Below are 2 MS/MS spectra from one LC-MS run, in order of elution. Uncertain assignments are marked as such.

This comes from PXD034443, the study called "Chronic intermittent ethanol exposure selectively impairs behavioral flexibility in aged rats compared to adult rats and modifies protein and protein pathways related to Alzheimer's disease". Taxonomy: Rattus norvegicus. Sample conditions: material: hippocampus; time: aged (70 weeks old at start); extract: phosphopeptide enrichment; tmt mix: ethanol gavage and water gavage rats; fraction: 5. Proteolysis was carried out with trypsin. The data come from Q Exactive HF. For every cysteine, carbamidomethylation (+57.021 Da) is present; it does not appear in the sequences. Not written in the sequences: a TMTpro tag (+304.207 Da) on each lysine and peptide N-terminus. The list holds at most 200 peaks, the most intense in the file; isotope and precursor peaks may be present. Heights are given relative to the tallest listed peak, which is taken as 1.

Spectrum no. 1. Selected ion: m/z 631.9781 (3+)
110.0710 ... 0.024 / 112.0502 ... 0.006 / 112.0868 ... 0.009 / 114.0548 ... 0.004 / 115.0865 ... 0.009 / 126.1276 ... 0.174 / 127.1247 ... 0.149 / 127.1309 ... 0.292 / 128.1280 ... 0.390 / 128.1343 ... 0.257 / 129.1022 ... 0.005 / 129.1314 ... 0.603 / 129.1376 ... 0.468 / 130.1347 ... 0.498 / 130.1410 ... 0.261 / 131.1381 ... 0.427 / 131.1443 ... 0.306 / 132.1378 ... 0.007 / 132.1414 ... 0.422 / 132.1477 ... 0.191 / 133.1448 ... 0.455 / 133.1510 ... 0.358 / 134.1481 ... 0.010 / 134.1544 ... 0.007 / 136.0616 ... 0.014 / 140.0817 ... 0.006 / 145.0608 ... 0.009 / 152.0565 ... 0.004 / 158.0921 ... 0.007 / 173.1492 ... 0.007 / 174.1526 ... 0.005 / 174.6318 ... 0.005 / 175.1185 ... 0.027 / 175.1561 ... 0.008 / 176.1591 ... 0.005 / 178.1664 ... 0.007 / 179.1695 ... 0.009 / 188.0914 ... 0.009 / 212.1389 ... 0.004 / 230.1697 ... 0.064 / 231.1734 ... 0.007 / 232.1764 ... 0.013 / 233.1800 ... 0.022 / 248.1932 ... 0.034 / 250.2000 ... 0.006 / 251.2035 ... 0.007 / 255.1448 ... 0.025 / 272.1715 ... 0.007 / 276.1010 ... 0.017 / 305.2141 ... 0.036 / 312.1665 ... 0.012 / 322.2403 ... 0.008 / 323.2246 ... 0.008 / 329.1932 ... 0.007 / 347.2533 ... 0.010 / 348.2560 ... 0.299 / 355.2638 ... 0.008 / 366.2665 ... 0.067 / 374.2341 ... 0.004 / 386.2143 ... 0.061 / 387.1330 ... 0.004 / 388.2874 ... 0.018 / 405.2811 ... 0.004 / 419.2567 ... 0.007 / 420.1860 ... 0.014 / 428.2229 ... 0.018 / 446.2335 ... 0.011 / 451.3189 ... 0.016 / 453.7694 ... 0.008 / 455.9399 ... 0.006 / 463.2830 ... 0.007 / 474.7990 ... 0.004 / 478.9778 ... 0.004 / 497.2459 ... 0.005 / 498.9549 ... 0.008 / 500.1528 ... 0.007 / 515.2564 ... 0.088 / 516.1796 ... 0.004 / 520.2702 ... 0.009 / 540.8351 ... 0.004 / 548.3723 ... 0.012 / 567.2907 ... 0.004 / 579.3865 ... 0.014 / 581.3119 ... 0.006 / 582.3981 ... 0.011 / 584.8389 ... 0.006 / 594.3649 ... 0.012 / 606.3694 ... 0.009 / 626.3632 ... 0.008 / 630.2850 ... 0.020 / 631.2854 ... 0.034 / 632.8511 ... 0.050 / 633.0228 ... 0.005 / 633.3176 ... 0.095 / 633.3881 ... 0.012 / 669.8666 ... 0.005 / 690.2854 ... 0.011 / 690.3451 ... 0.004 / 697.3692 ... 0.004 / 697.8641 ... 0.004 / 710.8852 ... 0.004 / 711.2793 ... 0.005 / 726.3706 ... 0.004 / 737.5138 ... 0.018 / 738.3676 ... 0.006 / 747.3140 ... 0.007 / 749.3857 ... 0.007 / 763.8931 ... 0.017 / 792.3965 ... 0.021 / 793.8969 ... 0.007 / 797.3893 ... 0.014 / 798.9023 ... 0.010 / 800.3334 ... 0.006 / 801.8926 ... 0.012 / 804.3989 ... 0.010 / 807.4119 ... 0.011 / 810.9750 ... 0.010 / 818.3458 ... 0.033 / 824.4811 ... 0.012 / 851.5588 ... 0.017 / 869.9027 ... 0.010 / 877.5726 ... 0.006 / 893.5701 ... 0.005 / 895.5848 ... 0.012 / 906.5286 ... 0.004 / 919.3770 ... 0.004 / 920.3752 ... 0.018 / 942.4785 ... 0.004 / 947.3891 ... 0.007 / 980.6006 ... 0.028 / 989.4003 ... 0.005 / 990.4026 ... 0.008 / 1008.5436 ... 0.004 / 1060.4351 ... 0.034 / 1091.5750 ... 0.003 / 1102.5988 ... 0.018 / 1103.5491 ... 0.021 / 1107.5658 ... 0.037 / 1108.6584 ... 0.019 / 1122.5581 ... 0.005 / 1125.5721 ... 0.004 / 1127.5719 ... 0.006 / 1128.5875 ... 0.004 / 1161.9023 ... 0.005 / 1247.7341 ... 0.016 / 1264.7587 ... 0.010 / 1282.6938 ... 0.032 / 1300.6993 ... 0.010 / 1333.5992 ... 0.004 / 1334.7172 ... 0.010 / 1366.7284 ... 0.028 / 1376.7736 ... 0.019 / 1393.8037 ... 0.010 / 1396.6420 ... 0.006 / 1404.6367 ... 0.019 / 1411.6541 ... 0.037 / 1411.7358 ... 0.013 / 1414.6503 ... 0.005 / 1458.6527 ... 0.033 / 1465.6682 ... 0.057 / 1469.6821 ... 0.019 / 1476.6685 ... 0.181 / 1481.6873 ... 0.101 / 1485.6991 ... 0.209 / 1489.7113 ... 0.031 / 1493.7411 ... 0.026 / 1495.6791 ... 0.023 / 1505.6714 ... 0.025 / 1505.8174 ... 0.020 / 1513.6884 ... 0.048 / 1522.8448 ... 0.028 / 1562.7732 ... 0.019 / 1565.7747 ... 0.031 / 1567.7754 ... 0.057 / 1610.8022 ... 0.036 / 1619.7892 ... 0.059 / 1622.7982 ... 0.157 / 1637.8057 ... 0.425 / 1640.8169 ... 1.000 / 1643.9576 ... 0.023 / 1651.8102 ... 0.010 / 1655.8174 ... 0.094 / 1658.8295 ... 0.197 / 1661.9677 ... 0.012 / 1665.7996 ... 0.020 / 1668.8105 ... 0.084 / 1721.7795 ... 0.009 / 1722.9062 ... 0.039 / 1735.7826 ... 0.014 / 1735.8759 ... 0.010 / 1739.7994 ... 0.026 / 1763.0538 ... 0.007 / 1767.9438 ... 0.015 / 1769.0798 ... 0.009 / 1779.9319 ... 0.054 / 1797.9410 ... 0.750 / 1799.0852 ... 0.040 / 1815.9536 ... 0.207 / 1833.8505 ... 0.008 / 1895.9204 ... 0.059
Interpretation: KASSS[Phospho]DDEGGPR
Match probability: 50%
Next best: KASS[Phospho]SDDEGGPR (35%)
Localization is not certain.
Fragment matches for the leading candidate: 112.0868 [imm R-NH3]; 126.1276 [tag reporter]; 127.1247 [tag reporter]; 127.1309 [tag reporter]; 128.1280 [tag reporter]; 128.1343 [tag reporter]; 129.1314 [tag reporter]; 129.1376 [tag reporter]; 130.1347 [tag reporter]; 130.1410 [tag reporter]; 131.1381 [tag reporter]; 131.1443 [tag reporter]; 132.1378 [tag reporter]; 132.1414 [tag reporter]; 132.1477 [tag reporter]; 133.1448 [tag reporter]; 133.1510 [tag reporter]; 134.1481 [tag reporter]; 134.1544 [tag reporter]; 158.0921 [y1-NH3]; 175.1185 [y1]; 255.1448 [y2-NH3]; 272.1715 [y2]; 305.2141 [cleaved tag]; 312.1665 [y3-NH3]; 329.1932 [y3]; 386.2143 [y4]; 497.2459 [y5-H2O]; 515.2564 [y5]; 630.2850 [y6]; 737.5138 [b1]; 877.5726 [b3-H2O]; 895.5848 [b3]

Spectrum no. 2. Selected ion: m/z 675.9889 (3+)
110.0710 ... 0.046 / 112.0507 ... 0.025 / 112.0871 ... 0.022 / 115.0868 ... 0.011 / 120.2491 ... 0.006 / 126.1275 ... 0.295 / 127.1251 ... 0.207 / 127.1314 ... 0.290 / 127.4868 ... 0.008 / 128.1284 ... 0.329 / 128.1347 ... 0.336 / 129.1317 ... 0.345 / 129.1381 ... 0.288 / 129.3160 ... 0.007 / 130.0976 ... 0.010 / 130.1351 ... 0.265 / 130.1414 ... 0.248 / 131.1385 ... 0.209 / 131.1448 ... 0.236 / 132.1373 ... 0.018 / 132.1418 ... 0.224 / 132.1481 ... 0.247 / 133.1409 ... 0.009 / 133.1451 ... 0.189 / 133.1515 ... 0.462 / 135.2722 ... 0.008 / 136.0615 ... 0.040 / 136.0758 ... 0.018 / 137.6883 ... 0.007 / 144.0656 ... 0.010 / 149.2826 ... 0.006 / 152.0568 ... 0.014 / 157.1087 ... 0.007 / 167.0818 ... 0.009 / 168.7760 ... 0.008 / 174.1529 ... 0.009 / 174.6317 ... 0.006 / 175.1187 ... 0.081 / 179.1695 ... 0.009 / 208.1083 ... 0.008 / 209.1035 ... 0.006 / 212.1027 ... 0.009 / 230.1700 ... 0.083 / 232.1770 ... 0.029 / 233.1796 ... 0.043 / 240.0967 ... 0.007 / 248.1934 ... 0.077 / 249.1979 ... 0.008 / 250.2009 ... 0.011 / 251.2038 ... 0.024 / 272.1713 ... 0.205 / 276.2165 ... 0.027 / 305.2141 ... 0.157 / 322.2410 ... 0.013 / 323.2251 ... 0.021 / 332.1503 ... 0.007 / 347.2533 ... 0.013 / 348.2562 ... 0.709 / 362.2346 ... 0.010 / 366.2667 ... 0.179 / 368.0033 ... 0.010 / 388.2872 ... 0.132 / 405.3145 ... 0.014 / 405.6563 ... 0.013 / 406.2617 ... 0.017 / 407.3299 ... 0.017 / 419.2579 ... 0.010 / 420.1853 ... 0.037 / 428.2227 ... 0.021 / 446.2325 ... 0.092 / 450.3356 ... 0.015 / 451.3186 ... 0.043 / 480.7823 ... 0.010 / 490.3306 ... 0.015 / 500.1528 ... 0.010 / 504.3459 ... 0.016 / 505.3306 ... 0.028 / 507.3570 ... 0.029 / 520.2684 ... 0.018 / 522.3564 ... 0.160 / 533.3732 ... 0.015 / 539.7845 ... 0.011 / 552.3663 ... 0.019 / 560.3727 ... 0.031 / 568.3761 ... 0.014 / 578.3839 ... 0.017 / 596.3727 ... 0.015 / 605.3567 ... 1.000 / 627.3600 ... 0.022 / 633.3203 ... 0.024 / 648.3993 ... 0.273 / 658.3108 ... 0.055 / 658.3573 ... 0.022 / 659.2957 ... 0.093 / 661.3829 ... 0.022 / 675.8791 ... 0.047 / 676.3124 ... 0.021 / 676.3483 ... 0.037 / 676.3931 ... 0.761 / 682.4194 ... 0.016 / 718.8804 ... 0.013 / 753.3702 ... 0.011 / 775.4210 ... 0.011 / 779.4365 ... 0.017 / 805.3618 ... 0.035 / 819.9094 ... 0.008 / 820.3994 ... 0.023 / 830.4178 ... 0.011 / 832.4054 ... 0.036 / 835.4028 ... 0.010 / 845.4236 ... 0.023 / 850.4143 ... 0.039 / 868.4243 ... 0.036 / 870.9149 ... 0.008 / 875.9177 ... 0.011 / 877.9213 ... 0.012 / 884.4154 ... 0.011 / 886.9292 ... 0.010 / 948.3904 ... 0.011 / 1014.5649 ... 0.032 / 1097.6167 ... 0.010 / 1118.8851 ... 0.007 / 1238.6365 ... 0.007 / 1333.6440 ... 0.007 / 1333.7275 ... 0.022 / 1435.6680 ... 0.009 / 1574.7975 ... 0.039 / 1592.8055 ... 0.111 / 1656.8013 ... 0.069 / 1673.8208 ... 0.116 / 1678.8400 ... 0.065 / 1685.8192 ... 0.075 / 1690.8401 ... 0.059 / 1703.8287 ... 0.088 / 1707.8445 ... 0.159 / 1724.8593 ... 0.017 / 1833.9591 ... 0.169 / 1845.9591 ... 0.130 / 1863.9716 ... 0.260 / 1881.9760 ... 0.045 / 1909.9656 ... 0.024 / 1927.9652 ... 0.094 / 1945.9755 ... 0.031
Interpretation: GGLENM[Oxidation]RPPNNSS[Phospho]PR
Match probability: 80%
Next best: GGLENM[Oxidation]RPPNNS[Phospho]SPR (10%)
Localization is not certain.
Fragment matches for the leading candidate: 112.0871 [imm R-NH3]; 126.1275 [tag reporter]; 127.1251 [tag reporter]; 127.1314 [tag reporter]; 128.1284 [tag reporter]; 128.1347 [tag reporter]; 129.1317 [tag reporter]; 129.1381 [tag reporter]; 130.1351 [tag reporter]; 130.1414 [tag reporter]; 131.1385 [tag reporter]; 131.1448 [tag reporter]; 132.1373 [tag reporter]; 132.1418 [tag reporter]; 132.1481 [tag reporter]; 133.1409 [tag reporter]; 133.1451 [tag reporter]; 133.1515 [tag reporter]; 157.1087 [y1-H2O]; 175.1187 [y1]; 272.1713 [y2]; 305.2141 [cleaved tag]; 362.2346 [b1]; 419.2579 [b2]; 428.2227 [y4-H3PO4]; 504.3459 [a3]; 539.7845 [b7++]; 661.3829 [b4]; 775.4210 [b5]; 850.4143 [y8-H3PO4]; 948.3904 [y8]; 1014.5649 [b7-CH4SO]; 1656.8013 [b13-H3PO4]